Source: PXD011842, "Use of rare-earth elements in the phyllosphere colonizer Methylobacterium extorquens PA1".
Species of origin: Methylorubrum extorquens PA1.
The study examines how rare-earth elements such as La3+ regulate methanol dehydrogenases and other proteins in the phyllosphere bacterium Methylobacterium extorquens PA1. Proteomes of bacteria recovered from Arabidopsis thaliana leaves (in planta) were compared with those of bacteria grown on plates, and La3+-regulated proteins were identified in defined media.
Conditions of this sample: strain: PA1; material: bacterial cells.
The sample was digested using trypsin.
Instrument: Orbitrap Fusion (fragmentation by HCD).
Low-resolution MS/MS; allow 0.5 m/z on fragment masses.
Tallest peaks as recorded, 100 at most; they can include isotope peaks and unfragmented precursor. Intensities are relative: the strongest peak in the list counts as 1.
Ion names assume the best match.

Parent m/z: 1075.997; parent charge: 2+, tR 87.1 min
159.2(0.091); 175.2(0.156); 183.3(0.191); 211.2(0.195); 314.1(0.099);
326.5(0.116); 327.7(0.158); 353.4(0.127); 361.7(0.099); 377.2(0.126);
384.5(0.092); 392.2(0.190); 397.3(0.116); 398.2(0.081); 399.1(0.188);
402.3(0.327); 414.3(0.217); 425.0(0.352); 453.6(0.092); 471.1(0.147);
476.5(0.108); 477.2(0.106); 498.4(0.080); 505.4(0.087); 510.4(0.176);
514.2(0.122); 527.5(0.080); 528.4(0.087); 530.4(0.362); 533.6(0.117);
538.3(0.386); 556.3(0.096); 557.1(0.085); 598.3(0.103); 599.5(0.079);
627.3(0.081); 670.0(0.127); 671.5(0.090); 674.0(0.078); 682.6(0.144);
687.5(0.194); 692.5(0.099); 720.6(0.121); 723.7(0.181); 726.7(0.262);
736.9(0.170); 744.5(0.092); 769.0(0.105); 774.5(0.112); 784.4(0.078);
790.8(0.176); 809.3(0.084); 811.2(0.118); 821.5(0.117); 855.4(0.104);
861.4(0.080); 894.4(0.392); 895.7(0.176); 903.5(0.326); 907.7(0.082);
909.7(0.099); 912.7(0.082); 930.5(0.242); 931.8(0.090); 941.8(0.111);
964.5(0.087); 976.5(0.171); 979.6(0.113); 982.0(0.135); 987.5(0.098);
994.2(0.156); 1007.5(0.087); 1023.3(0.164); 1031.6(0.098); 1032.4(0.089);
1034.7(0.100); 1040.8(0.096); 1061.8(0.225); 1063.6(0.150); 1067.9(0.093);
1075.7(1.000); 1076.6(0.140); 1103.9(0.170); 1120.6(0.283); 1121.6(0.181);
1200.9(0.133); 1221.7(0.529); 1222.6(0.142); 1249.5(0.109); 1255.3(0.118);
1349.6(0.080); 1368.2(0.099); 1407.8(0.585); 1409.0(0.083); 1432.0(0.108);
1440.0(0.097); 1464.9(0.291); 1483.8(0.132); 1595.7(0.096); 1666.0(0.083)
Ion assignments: 175.2 (y1+ +R); 402.3 (y3+ +QV); 530.4 (y4+ +Q); 774.5 (y6+ +ML); 976.5 (y8+ +SD); 1063.6 (y9+ +S); 1120.6 (y10+ +G); 1221.7 (y11+ +T); 1407.8 (y12+ +W); 1464.9 (y13+ +G); 903.5 (y16++ +PLM); 556.3 (b5+); 687.5 (b6+ +M); 744.5 (b7+ +G); 930.5 (b8+ +W); 1031.6 (b9+ +T); 538.3 (b5-H2O+); 528.4 (a5+); 159.2 (immonium W); 1121.6 (y10+ M+1); 1222.6 (y11+ M+1)
Top candidate: ETDPLMGWTGSSDMLQQVR
Certainty: 0.99
Other contenders: none close
Elemental formula: C90H143N25O32S2
Theoretical neutral mass: 2149.9772 Da
Explained intensity: 31%
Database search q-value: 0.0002
Protein match: ETC complex I subunit (BK022_03090, A0A1S1P4B8)
Taxon: Methylorubrum extorquens
Measured neutral mass: 2149.979 Da
Order not shown by the fragments: E1-D3, P4-L5, S12-D13, M14-L15, Q17-V18